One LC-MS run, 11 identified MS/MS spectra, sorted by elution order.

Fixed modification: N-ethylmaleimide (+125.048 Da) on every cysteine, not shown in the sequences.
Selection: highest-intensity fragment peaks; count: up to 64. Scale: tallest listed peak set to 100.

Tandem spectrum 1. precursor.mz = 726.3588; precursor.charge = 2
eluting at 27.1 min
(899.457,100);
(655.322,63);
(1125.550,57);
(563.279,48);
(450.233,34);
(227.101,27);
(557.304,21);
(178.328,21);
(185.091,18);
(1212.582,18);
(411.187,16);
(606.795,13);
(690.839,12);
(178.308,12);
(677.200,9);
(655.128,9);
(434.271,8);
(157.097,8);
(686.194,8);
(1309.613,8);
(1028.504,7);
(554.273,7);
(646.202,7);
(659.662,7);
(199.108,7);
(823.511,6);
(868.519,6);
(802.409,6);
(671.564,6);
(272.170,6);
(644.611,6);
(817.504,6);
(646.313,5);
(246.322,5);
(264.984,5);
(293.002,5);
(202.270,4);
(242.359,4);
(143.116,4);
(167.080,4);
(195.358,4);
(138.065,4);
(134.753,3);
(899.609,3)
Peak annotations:
int PS-CO: 157.097
int PS-H2O: 167.080
int PS: 185.091
int TP: 199.108
int PE: 227.101
y2: 272.170
int PSPE: 411.187
y9++: 450.233
y11-H2O++: 554.273
y5: 557.304
y11++: 563.279
y12++: 606.795
y13-H2O++: 646.313
y13++: 655.322
y14++: 690.839
y8: 802.409
y9: 899.457
y10: 1028.504
y11: 1125.550
y12: 1212.582
Putative peptide: AAPSPEPSSAPSTPR 99%
Elemental formula: C61H98N18O23; Calculated monoisotopic mass: 1450.7052 Da; Order not fixed by the main ion series: S8-A10, P11-T13, P14-R15

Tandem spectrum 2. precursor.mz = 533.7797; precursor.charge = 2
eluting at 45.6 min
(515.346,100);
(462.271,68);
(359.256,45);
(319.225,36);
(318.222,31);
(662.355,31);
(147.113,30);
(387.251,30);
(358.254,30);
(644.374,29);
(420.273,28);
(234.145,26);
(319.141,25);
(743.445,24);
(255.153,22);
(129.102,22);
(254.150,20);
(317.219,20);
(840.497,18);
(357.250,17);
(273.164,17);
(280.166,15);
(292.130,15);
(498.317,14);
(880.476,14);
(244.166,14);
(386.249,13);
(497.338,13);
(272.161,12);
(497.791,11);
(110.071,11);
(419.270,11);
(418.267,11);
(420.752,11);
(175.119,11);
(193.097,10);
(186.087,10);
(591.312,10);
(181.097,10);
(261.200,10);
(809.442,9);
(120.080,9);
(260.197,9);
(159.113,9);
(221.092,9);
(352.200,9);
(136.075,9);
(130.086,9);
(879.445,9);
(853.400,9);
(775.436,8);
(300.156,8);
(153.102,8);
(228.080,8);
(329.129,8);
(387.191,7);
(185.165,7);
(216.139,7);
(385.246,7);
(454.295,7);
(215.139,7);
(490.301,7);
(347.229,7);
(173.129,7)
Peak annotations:
immonium Y: 136.075
y1: 175.119
a2: 193.097
b2: 221.092
b3: 292.130
y5: 591.312
y6: 662.355
y7: 775.436
Putative peptide: GYAIASIDTR 90%
Elemental formula: C46H75N13O16; Calculated monoisotopic mass: 1065.5455 Da; Order not fixed by the main ion series: G1-Y2, S6-T9

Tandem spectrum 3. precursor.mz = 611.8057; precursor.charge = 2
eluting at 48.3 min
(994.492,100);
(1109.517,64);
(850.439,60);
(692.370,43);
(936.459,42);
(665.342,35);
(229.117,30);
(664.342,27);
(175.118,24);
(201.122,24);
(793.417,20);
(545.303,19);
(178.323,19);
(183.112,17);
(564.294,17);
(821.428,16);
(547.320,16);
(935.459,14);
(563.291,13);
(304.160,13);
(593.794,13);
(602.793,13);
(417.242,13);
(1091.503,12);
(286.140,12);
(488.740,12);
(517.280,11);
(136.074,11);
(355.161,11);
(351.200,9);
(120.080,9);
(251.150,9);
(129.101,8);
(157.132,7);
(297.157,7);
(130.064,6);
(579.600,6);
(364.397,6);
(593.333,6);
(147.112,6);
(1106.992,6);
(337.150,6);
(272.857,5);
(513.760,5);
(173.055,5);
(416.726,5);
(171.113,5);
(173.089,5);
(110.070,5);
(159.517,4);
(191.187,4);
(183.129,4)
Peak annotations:
immonium F: 120.080
int DG: 173.055
y1: 175.118
a2: 201.122
b2: 229.117
b3: 286.140
y2: 304.160
b4-H2O: 355.161
y3: 417.242
y9-H2O++: 488.740
y4: 545.303
prec-H2O++: 602.793
y5: 692.370
y6: 793.417
y7: 850.439
y9: 994.492
y10-H2O: 1091.503
y10: 1109.517
Putative peptide: LDGSGTFQLER 99%
Elemental formula: C52H83N15O19; Calculated monoisotopic mass: 1221.5990 Da; Order not fixed by the main ion series: none

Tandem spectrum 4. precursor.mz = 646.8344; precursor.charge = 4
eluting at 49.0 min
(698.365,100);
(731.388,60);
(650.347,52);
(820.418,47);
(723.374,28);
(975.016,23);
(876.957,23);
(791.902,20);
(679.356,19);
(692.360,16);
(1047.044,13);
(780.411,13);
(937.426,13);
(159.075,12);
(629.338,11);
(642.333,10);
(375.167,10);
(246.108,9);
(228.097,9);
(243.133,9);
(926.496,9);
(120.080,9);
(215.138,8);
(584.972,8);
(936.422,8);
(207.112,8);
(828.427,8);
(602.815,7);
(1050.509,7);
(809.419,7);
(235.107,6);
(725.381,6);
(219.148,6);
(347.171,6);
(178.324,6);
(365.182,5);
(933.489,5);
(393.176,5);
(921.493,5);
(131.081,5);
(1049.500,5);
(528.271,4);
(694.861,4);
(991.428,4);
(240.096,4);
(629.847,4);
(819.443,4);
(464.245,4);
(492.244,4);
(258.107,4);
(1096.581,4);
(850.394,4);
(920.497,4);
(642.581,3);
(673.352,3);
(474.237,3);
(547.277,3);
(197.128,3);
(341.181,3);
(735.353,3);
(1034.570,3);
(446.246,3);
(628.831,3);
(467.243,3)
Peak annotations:
immonium F: 120.080
a2: 131.081
b2: 159.075
int PV: 197.128
int SF-CO: 207.112
b3-H2O: 228.097
int SF: 235.107
b3: 246.108
int VGSP: 341.181
a4: 365.182
b4-H2O: 375.167
b4: 393.176
y9++: 467.243
b5-H2O: 474.237
b5: 492.244
y15+++: 528.271
y16+++: 547.277
y17+++: 584.972
y12++: 629.338
y6: 642.333
prec-NH3++++: 642.581
y19+++: 650.347
y20+++: 679.356
y13++: 694.861
y21+++: 698.365
y14++: 723.374
y22+++: 731.388
y23+++: 780.411
y15++: 791.902
y24+++: 809.419
y16++: 820.418
y25+++: 828.427
y17++: 876.957
y18++: 926.496
y9: 933.489
y19++: 975.016
y21++: 1047.044
y22++: 1096.581
Putative peptide: TGSFVGSPVLGHGMPARPPPQQGGPR 99%
Elemental formula: C113H178N36O32S; Calculated monoisotopic mass: 2583.3129 Da; Order not fixed by the main ion series: P15-R17, Q21-R26

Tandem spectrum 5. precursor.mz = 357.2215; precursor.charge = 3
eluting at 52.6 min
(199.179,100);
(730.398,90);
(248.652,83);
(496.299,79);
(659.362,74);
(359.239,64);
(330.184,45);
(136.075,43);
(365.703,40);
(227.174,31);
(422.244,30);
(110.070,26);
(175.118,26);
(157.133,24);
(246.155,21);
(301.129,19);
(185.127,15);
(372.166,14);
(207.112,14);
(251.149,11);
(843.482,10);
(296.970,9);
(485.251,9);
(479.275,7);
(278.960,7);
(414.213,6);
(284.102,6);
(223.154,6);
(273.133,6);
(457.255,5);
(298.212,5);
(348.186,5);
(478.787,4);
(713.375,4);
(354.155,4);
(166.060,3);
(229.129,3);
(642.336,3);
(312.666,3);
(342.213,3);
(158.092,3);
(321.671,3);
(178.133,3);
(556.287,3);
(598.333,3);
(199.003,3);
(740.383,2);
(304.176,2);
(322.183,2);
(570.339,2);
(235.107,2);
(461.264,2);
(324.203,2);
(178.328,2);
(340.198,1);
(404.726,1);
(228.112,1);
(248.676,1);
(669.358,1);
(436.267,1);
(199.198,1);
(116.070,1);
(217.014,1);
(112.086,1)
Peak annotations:
immonium H: 110.070
immonium R-NH3: 112.086
immonium Y: 136.075
int LA-CO: 157.133
y1-NH3: 158.092
y1: 175.118
int LA: 185.127
a2: 199.179
int AY-CO: 207.112
int HL-CO: 223.154
b2: 227.174
y2-NH3: 229.129
int AY: 235.107
y2: 246.155
y4++: 248.652
int HL: 251.149
int YH-CO: 273.133
int LLA: 298.212
int YH: 301.129
y5-NH3++: 321.671
y5++: 330.184
y3-NH3: 342.213
y3: 359.239
y6++: 365.703
int AYH: 372.166
int YHL: 414.213
y7++: 422.244
y8++: 478.787
y4-NH3: 479.275
int LAYH: 485.251
y4: 496.299
y5-NH3: 642.336
y5: 659.362
y6-NH3: 713.375
y6: 730.398
y7: 843.482
Putative peptide: LLLAYHLAR 99%
Elemental formula: C51H84N14O11; Calculated monoisotopic mass: 1068.6444 Da; Order not fixed by the main ion series: none

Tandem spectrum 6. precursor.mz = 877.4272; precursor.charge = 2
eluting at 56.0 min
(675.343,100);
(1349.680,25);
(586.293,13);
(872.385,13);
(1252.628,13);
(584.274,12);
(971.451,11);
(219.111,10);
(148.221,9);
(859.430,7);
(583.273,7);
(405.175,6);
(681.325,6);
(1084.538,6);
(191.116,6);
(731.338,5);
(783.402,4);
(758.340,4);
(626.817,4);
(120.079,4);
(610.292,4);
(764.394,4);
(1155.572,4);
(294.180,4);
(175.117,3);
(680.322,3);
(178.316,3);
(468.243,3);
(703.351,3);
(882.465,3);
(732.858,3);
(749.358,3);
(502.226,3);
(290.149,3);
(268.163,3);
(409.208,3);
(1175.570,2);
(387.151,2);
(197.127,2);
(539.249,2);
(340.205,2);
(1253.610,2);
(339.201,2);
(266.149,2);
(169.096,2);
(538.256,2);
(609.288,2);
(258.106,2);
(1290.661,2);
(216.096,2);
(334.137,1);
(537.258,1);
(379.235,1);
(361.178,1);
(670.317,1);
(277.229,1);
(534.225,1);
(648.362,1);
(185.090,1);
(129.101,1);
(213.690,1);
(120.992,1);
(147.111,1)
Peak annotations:
immonium F: 120.079
int PA: 169.096
y1: 175.117
a2: 191.116
b2: 219.111
int AAD: 258.106
int PPA: 266.149
b3: 290.149
y3: 361.178
int PPAL: 379.235
b4: 405.175
b5: 502.226
y6: 586.293
y13++: 626.817
b7: 670.317
y14++: 675.343
y15++: 732.858
y8: 758.340
b8: 783.402
y9: 872.385
b9: 882.465
y10: 971.451
y11: 1084.538
y12: 1155.572
y13: 1252.628
y14: 1349.680
Putative peptide: FAADPPALVNGDGPAADR 99%
Elemental formula: C76H116N22O26; Calculated monoisotopic mass: 1752.8431 Da; Order not fixed by the main ion series: F1-A2, G11-D12, G13-A15, A16-D17

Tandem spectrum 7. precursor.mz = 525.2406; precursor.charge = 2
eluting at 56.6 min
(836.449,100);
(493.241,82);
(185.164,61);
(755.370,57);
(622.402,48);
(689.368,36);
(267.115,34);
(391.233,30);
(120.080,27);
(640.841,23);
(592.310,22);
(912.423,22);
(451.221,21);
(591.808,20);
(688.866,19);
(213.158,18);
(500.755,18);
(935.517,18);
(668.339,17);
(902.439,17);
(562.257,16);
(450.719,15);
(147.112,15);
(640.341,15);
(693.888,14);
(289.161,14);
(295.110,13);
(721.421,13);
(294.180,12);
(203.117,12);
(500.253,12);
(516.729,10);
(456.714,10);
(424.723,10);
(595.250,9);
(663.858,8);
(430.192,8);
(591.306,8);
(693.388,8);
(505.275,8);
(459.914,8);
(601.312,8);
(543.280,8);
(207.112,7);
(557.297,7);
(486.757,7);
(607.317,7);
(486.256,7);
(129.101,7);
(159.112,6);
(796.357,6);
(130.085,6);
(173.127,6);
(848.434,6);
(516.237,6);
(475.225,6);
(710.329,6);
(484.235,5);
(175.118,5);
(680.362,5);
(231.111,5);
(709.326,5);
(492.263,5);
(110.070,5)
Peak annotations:
immonium F: 120.080
y1-H2O: 129.101
y1-NH3: 130.085
y1: 147.112
b2-CH4SO: 231.111
a2: 267.115
y2: 294.180
b2: 295.110
y3: 391.233
prec-CH4SO++: 493.241
y4: 505.275
prec-H2O++: 516.237
prec-NH3++: 516.729
b5-CH4SO: 595.250
y5: 668.339
y6: 755.370
y7: 902.439
Putative peptide: M(ox)FSYNPFK 99%
Elemental formula: C50H68N10O13S; Calculated monoisotopic mass: 1048.4688 Da; Order not fixed by the main ion series: none
Probably co-isolated: RFVGHTSDVLSVSFSADNR, 4+, precursor 524.26. Ions: y1 175.118, y2 289.161, y4 475.225, y5 562.257, y6 709.326, y7 796.357

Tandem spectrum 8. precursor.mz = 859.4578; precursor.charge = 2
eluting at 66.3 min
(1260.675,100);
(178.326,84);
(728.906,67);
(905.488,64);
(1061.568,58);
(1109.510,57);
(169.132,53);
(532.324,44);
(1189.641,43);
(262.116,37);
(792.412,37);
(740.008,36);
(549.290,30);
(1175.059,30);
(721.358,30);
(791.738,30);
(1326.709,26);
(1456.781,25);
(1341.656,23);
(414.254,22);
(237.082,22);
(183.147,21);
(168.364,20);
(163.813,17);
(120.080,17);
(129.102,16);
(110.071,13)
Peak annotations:
immonium F: 120.080
y1-H2O: 129.102
b2: 262.116
y5: 549.290
y15++: 728.906
y8: 792.412
y9: 905.488
y11: 1061.568
y12: 1189.641
y13: 1260.675
y15: 1456.781
Putative peptide: FNPVAQGVLATASTDVK 90%
Elemental formula: C76H124N20O25; Calculated monoisotopic mass: 1716.9046 Da; Order not fixed by the main ion series: F1-N2, P3-V4, G7-V8, A10-A12, S13-K17

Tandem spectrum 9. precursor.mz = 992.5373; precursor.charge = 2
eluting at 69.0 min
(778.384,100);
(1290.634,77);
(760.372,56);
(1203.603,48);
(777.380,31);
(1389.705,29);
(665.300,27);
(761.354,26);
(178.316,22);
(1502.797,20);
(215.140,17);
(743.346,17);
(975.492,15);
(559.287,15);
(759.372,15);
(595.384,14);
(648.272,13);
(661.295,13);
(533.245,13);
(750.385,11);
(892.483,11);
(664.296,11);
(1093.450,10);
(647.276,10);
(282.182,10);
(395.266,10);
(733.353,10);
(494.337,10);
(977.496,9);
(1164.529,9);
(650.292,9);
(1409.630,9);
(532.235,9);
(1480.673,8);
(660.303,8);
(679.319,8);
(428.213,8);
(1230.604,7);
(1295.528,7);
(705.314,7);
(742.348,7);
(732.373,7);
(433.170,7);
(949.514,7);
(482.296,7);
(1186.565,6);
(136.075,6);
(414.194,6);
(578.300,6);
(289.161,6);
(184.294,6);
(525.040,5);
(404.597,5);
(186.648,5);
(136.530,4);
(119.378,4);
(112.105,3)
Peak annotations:
int PAL: 282.182
y3: 289.161
int PALL: 395.266
b5: 482.296
int PALLV: 494.337
b6: 595.384
y19++: 892.483
y13-NH3: 1186.565
y13: 1203.603
y14: 1290.634
y15: 1389.705
y16: 1502.797
Putative peptide: VTPALLVSPSSASETAALGGR 90%
Elemental formula: C85H146N24O30; Calculated monoisotopic mass: 1983.0637 Da; Order not fixed by the main ion series: V1-T2, P3-L5, P9-L18, G19-R21

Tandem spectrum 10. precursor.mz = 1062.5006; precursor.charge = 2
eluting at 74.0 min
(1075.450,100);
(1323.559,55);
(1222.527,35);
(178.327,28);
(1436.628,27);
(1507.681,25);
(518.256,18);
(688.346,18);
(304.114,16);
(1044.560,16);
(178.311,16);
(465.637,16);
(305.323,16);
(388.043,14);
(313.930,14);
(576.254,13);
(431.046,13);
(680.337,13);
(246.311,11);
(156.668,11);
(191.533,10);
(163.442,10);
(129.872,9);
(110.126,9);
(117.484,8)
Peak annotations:
b3: 304.114
b5: 518.256
y5: 576.254
b7: 688.346
y10: 1075.450
y11: 1222.527
y12: 1323.559
y13: 1436.628
y14: 1507.681
Putative peptide: TSDITVAITFPEGTDNADEK 90%
Elemental formula: C90H142N22O37; Calculated monoisotopic mass: 2122.9906 Da; Order not fixed by the main ion series: T1-D3, I4-T5, P11-D15, N16-K20

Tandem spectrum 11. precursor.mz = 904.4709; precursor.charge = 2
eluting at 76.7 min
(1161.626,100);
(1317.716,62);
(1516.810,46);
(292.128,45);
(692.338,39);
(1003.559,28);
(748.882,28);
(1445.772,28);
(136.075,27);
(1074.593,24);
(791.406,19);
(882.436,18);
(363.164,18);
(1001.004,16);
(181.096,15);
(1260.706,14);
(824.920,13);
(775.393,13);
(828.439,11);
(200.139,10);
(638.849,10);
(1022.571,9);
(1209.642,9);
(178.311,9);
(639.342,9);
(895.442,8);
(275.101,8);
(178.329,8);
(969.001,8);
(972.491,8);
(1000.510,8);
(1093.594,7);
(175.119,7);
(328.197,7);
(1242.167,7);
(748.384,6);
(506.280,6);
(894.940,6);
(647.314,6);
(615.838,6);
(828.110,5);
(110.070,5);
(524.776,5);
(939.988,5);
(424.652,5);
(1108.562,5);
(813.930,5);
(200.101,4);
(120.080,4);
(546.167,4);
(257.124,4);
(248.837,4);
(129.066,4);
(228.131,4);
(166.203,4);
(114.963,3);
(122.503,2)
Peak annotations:
immonium Y: 136.075
y1: 175.119
int QA: 200.101
int AQG: 257.124
b2-NH3: 275.101
b2: 292.128
b3: 363.164
b6: 647.314
y6: 692.338
y7: 791.406
y16-H2O++: 813.930
b10-NH3: 1000.510
y9: 1003.559
y10: 1074.593
y11: 1161.626
y13: 1317.716
y14: 1445.772
y15: 1516.810
Putative peptide: YQAQGVSAVLVGESLMR 99%
Elemental formula: C78H130N22O25S; Calculated monoisotopic mass: 1806.9298 Da; Order not fixed by the main ion series: Y1-Q2, G5-V6, V9-L10, G12-M16

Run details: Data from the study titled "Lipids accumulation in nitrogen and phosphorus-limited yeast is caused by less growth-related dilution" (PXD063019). Species in the dataset: Yarrowia lipolytica and Rhodotorula toruloides. Experimental condition: strain: IFO0880; material: cells; method: label-free data-dependent acquisition, Orbitrap Fusion Lumos. The proteins underwent trypsin digestion. Fragmentation = HCD.